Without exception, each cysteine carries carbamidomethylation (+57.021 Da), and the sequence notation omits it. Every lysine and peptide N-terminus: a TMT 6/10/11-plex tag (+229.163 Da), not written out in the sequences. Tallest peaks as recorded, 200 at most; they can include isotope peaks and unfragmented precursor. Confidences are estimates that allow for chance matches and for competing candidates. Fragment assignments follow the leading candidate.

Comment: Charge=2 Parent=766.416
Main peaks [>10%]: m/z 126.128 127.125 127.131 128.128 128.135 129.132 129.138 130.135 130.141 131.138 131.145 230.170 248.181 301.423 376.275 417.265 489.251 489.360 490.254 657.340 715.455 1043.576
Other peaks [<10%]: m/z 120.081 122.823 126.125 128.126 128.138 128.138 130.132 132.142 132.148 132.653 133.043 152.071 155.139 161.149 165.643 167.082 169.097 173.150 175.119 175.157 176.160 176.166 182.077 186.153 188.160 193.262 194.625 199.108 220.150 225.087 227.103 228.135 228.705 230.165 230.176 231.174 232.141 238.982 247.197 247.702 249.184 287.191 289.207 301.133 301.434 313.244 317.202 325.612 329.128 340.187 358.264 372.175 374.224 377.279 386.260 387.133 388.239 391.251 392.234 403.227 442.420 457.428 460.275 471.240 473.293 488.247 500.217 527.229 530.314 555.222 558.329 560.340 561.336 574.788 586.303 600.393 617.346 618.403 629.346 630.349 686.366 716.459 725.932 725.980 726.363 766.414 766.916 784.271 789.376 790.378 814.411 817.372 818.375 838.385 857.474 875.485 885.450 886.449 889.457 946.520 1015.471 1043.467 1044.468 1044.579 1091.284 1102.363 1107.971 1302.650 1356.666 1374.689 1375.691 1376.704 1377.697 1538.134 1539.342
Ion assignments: 376.28 is y(1) +K | 489.36 is y(2) +I | 618.40 is y(3) +E | 715.46 is y(4) +P | 875.49 is y(5) +C | 946.52 is y(6) +A | 1043.58 is y(7) +P | 317.20 is b(1) +S | 374.22 is b(2) +G | 489.25 is b(3) +D | 586.30 is b(4) +P | 657.34 is b(5) +A | 817.37 is b(6) +C | 1043.47 is b(8) +PE | 358.26 is y(1)-H2O | 600.39 is y(3)-H2O | 857.47 is y(5)-H2O | 471.24 is b(3)-H2O | 289.21 is a(1) | 629.35 is a(5) | 789.38 is a(6) | 1015.47 is a(8) | 766.41 is precursor(2+) | 169.10 is int. PA | 199.11 is int. PE-CO | 227.10 is int. PE | 329.13 is int. PAC | 340.19 is int. PEI | 387.13 is int. CPE | 500.22 is int. CPEI | 555.22 is int. PACPE | 133.04 is imm(C(cam)) | 230.17 is cleaved tag | 126.13 is reporter ion | 126.13 is reporter ion | 127.13 is reporter ion | 127.13 is reporter ion | 128.13 is reporter ion | 128.13 is reporter ion | 128.14 is reporter ion | 128.14 is reporter ion | 128.14 is reporter ion | 129.13 is reporter ion | 129.14 is reporter ion | 130.13 is reporter ion | 130.14 is reporter ion | 130.14 is reporter ion | 131.14 is reporter ion | 131.15 is reporter ion | 132.14 is reporter ion isotope | 132.15 is reporter ion isotope | 231.17 is cleaved tag isotope | 377.28 is y(1) isotope | 490.25 is b(3) isotope | 630.35 is a(5) isotope | 716.46 is y(4) isotope | 766.92 is precursor(2+) isotope | 790.38 is a(6) isotope | 818.38 is b(6) isotope | 1044.47 is b(8) isotope | 1044.58 is y(7) isotope
Proposed peptides:
  SGDPACPEIK - 99%
Calculated monoisotopic mass: 1530.8118 Da | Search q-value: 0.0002 | Protein's organism: Mus musculus

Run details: Species: Mus musculus. Conditions of this sample: run type: fraction series; material: hippocampus; time: 12 months of age; extract: RIPA-insoluble fraction (8 M urea, 2% SDS); tmt mix: wild type and N40K transgenic; fraction: 28. Digestion of the proteins employed trypsin. Run on Q Exactive HF, fragmented with HCD.